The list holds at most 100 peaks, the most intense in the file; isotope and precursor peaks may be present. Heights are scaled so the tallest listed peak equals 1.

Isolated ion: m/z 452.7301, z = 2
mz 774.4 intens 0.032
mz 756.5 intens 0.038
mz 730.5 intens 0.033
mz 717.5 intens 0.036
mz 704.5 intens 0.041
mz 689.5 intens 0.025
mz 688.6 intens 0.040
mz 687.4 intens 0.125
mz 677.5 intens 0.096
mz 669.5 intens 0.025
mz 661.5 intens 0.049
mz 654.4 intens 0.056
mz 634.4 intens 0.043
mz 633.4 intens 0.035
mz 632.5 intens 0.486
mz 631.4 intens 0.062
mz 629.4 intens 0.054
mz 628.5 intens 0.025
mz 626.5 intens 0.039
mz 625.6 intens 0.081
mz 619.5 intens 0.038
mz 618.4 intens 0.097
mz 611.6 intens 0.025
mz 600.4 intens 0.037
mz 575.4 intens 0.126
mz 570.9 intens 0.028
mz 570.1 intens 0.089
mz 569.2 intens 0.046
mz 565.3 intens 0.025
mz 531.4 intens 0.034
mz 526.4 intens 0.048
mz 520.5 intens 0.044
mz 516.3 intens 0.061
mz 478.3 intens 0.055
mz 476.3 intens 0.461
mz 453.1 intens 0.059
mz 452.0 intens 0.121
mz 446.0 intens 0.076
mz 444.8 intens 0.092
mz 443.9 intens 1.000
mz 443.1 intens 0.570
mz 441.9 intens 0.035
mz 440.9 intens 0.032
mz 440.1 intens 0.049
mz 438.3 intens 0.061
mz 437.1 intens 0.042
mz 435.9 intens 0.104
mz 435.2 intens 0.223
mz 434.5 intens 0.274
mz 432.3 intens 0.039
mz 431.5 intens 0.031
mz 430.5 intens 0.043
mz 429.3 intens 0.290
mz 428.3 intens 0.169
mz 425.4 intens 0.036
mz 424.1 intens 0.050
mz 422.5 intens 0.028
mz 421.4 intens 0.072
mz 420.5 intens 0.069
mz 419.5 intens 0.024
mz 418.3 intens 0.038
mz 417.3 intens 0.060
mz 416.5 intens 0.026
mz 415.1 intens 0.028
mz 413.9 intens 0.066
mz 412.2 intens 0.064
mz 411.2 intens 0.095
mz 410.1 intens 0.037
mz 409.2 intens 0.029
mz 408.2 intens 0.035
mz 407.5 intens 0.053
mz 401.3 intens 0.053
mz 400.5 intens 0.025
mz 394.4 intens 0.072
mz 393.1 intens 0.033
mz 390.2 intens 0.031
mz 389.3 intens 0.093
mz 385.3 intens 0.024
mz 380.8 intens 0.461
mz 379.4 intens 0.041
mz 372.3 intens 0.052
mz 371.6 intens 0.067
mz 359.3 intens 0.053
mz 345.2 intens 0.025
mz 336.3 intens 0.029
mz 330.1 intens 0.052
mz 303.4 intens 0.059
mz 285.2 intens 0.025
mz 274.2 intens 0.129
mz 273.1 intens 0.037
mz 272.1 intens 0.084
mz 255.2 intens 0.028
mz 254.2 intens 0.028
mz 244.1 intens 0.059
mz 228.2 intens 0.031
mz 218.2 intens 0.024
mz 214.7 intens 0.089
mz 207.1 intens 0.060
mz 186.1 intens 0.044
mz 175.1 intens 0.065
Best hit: GSQGVSDVR, probable
Elemental formula: C35H61N13O15 | Calculated monoisotopic mass: 903.4410 Da | Mass error: +5.1 ppm | Intensity explained: 39% | Backbone bonds with an ion: 6 of 8 | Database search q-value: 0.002 | Order not shown by the fragments: G1-S2, V8-R9
Explained peaks: 274.2 -> y2, 330.1 -> b4, 380.8 -> y7^2, 389.3 -> y3, 390.2 -> y3 M+1, 411.2 -> b5-H2O, 429.3 -> b5, 443.9 -> parent-H2O^2, 476.3 -> y4, 516.3 -> b6, 575.4 -> y5, 631.4 -> b7, 632.5 -> y6, 633.4 -> y6 M+1

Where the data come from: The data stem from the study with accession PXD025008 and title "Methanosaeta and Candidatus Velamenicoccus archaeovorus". The sample: run type: fraction series; organism: Methanosaeta and Candidatus Velamenicoccus archaeovorus (enrichment culture); material: cells; medium: methanogenic medium with limonene as carbon source; fraction: gel slice 10. Digestion enzyme: trypsin. Instrument: LTQ Orbitrap Velos, CID. Low-resolution MS/MS; allow 0.5 m/z on fragment masses.